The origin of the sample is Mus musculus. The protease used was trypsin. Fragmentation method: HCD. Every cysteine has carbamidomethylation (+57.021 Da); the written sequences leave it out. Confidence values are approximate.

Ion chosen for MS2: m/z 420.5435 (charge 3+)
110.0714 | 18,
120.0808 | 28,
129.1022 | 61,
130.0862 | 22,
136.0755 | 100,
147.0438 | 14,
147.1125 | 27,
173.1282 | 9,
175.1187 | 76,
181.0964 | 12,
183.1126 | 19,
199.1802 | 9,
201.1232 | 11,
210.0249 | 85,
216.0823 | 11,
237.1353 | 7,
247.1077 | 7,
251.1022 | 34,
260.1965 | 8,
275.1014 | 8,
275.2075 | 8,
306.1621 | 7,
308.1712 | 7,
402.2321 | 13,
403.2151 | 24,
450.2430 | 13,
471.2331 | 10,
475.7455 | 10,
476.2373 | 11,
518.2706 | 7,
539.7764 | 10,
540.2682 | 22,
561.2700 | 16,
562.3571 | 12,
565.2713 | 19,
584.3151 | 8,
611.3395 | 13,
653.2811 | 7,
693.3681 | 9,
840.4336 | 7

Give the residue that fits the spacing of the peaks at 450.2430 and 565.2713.
With a residue mass of 115.0269, aspartate (D) matches the gap of 115.0283.

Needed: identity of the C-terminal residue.
Arginine [R].

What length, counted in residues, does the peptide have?
9 residues.

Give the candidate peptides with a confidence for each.
#1 YQQFKDFQR (prob. 0.99)

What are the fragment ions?
136.0755 (Y immonium), 175.1187 (y1+), 120.0808 (F immonium), 540.2682 (y8-NH3++), 565.2713 (y4+), 450.2430 (y3+), 476.2373 (y7-NH3++), 475.7455 (y7-H2O++), 539.7764 (y8-H2O++), 693.3681 (y5+), 275.1014 (b2-NH3+), 840.4336 (y6+)
Further peaks fit a co-eluting peptide: VHAYIISSLKK, charge 3, m/z 420.25; its peaks: 147.1125 (y1+), 237.1353 (b2+), 275.2075 (y2+), 308.1712 (b3+), 471.2331 (b4+), 562.3571 (y5+), 584.3151 (b5+)